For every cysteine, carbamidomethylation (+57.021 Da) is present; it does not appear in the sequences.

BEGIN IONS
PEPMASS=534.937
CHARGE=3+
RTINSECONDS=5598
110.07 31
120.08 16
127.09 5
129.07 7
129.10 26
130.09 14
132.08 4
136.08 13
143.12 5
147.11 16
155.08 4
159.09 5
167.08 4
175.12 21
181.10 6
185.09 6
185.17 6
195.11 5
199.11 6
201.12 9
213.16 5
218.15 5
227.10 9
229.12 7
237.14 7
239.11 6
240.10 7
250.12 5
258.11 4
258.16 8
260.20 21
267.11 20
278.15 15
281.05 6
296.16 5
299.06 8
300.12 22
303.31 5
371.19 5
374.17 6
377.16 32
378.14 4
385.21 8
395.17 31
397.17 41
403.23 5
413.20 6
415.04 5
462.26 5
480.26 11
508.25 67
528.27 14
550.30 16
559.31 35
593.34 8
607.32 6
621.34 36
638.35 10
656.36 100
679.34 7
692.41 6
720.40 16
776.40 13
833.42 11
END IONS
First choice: WVEQNLGPEFVER 90%
Intensity explained: 12%
Protein: 5'(3')-deoxyribonucleotidase, cytosolic type (Nt5c, Q9JM14)
Residues: 117-129
Taxon: Mus musculus
Neutral mass: 1601.789 Da
Residues the ladder does not order: W1-L6, V11-E12
Assigned peaks: y1 +R 175.12, y3 +VE 403.23, y4 +F 550.30, y5 +E 679.34, y6 +P 776.40, y7 +G 833.42, a2 258.16, F immonium 120.08, W immonium 159.09
Probably co-isolated: HEQILVLDPPSDLK (3+), giving y1 147.11, y2 260.20, b2 267.11, b3 395.17, y4 462.26, b4 508.25, y5 559.31, b5 621.34, y6 656.36, b6 720.40

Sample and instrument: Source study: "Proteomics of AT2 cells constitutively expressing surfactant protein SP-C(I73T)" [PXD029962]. Sample origin: Mus musculus. Sample details: strain: C57BL/6J; material: isolated lung alveolar type 2 cells; genotype: Sftpc I73T knock-in with Emc3 deletion in AT2 cells (I73T/CreERT;Emc3 flox/flox). Enzymatic digestion was performed using trypsin. Precursors were fragmented using HCD; instrument: Q Exactive HF.